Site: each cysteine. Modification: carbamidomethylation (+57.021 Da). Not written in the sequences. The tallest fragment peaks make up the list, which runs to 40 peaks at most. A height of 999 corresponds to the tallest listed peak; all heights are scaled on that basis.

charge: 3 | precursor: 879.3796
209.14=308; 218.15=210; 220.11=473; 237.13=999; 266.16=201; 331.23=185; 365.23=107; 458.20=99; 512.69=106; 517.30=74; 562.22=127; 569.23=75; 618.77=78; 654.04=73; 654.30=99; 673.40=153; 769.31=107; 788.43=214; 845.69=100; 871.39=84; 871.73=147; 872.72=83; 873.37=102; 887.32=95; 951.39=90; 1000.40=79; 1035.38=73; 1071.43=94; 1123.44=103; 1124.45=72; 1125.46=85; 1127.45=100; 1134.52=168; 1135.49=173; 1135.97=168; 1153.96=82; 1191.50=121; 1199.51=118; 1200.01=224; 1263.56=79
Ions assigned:
mz,ion
218.15,y2 +AK
331.23,y3 +L
517.30,y5 +AD
673.40,y6 +R
788.43,y7 +D
1134.52,y10 +CAD
237.13,b2 +VH
365.23,b3 +K
654.30,b5 +EC
951.39,b7 +CH
1123.44,b9 +GD
562.22,b9²⁺
618.77,b10²⁺ +L
1127.45,y19-H2O²⁺
1191.50,y20-H2O²⁺
209.14,a2
873.37,precursor-H2O³⁺
266.16,internal HK
458.20,internal ADDR
Proposed peptide: VHKECCHGDLLECADDRADLAK with an aluminium ion in place of three protons (+23.958 Da) (unlocalised)
Confidence: highly likely, 90%
From protein: Albumin (ALB, P02769); Protein's organism: Bos taurus; Precursor neutral mass: 2635.117 Da

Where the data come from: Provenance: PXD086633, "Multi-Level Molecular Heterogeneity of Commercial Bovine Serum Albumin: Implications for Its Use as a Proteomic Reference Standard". Sample species: Bos taurus. Conditions of this sample: material: commercial serum albumin preparation; commercial source: Merck-Sigma; extract: reduced, carbamidomethylated, trypsin digest. Proteolytic enzyme: trypsin. Instrument: Q Exactive (fragmentation by HCD).